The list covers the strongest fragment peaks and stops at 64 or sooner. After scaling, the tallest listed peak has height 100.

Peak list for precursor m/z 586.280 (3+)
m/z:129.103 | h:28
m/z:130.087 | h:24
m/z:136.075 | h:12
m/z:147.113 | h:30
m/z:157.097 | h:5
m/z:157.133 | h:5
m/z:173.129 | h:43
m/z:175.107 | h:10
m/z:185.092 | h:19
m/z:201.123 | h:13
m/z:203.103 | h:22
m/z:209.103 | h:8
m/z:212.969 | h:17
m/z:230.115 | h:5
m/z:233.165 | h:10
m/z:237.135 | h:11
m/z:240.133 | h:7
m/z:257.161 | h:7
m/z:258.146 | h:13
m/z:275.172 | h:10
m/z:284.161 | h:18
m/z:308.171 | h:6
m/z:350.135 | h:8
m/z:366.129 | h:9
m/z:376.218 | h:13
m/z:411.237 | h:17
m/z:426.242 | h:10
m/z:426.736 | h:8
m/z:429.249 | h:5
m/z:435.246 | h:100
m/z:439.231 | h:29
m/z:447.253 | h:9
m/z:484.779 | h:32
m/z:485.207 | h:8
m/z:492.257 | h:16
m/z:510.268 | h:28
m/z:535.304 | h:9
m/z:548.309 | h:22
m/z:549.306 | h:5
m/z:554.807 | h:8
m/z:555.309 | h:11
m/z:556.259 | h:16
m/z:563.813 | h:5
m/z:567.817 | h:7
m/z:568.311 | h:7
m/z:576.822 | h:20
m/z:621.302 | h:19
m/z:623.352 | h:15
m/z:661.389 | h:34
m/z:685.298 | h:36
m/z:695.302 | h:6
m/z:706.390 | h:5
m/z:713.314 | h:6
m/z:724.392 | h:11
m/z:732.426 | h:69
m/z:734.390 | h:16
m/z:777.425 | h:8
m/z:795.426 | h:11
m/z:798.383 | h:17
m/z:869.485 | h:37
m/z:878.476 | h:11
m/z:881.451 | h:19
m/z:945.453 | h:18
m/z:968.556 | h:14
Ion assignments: 556.259 -> y4 | 685.298 -> y5 +E | 798.383 -> y6 +L | 945.453 -> y7 +F | 201.123 -> b2 +SI | 713.314 -> b6 | 492.257 -> y4-CH4SO | 621.302 -> y5-CH4SO | 881.451 -> y7-CH4SO | 695.302 -> b6-H2O | 173.129 -> a2 | 136.075 -> Y immonium
Proposed peptides: {"SIYSDFVFLEAM(+15.99)YR": 0.90}
Formula: C82H117N17O24S
Monoisotopic mass: 1755.8178 Da
Bonds covered: 6 of 13
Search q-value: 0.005
Source protein: NADH dehydrogenase [ubiquinone] 1 alpha subcomplex subunit 10, mitochondrial (NDUFA10, P34942)
Taxon: Bos taurus
Precursor neutral mass: 1755.818 Da
Order not fixed by the main ion series: S1-I2, Y3-F6, A11-R14

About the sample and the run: The sample is from Bos taurus. Experimental condition: strain: German Holstein; material: kidney cortex and medulla; medium: total mixed ration, 15% crude protein. Cleavage enzyme: trypsin. The spectra were recorded on Q Exactive HF.